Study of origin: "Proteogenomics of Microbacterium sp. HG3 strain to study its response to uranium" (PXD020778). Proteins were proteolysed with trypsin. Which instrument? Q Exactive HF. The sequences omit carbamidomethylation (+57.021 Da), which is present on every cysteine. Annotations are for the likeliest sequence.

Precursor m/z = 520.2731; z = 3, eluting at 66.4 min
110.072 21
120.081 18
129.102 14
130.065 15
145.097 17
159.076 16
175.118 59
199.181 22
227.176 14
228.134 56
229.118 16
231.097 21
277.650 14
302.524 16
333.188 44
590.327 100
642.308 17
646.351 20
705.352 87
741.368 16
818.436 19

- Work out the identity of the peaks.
  159.076 is internal-SA | 175.118 is y1 | 228.134 is b2 | 229.118 is internal-ID | 333.188 is y3 | 590.327 is y6 | 642.308 is b6 | 705.352 is y7 | 741.368 is b7 | 818.436 is y8

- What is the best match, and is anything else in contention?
  VQIADDVIDGSISAR, probability 90%

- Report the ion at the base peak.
  It is y6 at m/z 590.327: the last 6 residues (GSISAR), charge 1+.

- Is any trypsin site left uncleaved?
  No missed sites.